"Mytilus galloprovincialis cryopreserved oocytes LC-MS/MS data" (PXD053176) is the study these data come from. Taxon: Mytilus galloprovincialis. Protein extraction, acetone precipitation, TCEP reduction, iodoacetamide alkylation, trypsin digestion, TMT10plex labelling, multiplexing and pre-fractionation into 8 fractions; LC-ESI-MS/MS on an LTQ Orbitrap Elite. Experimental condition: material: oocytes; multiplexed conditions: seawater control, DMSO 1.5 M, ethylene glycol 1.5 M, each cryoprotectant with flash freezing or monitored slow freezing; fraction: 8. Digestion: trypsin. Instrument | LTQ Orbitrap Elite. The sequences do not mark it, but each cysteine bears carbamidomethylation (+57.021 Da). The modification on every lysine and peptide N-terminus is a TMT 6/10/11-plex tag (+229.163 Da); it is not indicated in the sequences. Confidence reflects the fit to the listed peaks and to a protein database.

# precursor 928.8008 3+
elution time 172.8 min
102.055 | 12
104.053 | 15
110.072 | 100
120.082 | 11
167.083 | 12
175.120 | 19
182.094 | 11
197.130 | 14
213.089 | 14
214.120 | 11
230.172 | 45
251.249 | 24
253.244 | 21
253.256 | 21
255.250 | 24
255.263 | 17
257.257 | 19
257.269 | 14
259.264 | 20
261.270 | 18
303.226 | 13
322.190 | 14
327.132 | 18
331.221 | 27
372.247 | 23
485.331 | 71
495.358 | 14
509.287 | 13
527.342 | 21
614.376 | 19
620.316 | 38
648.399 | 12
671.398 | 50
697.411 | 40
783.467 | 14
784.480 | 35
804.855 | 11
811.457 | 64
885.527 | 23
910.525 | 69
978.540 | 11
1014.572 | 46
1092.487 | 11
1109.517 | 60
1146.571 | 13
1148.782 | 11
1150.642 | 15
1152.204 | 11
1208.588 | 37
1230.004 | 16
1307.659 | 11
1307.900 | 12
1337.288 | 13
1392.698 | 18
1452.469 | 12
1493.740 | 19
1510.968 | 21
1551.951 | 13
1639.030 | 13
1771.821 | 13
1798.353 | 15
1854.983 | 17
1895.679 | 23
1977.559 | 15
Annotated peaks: y_1 +R (175.120), y_2 +F (322.190), y_5 +PSN (620.316), y_9 (1109.517), y_10 +V (1208.588), y_11 +V (1307.659), b_1 +T (331.221), b_3 +PV (527.342), b_4 +S (614.376), b_5 +G (671.398), b_6 +L (784.480), b_7 +T (885.527), b_8 +E (1014.572), y_9-17 (1092.487), a_1 (303.226), parent^2+ (1392.698), Imm-E (102.055), Imm-M (104.053), Imm-F (120.082), cleaved tag (230.172)
Best candidate: TPVSGLTEMSMNVVFNNNPSNFR (confidence 0.99)
Modifications: only the fixed ones | Chemical formula: C117[13C]4H191N32[15N]O38S2 | Calculated monoisotopic mass: 2783.3574 Da | Bonds covered: 13 of 22 | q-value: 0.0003 | From protein: Vitellogenin domain-containing protein (MGAL_10B060088, A0A8B6F476) | Position in protein: 3976-3998 | Species: Mytilus galloprovincialis | Observed mass: 2783.381 Da | Order not shown by the fragments: P2-V3, M9-N12, F15-N18, P19-N21